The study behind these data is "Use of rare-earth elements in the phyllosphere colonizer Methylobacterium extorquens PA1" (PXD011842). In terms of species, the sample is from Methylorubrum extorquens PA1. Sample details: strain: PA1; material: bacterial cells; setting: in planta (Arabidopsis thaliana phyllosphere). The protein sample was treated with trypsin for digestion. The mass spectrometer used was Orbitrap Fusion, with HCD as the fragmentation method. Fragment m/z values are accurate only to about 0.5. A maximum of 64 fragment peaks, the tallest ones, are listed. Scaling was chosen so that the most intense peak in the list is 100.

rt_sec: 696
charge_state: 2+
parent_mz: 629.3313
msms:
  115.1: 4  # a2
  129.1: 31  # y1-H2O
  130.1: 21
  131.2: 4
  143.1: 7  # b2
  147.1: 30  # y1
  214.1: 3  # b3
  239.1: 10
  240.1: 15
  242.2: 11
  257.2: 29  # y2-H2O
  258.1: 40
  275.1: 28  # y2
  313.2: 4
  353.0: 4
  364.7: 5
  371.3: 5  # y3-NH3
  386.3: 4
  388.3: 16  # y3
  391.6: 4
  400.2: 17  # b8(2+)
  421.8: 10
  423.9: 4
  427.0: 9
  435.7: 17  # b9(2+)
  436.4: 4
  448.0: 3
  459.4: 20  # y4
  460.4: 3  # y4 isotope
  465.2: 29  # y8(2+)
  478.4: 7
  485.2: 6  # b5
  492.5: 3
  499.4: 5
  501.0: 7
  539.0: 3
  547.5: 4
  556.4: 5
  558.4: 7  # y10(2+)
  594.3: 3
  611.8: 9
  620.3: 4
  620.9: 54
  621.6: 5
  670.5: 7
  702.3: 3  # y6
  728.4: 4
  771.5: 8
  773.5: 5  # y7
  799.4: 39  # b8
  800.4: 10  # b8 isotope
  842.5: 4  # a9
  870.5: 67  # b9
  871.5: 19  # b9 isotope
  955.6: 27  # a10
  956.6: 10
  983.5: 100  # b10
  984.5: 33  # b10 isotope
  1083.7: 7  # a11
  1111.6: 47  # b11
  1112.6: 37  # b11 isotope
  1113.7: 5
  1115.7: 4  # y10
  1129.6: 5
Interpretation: AAADRANEALQK (prob. 0.99)
PTMs: none; Intensity explained: 69%; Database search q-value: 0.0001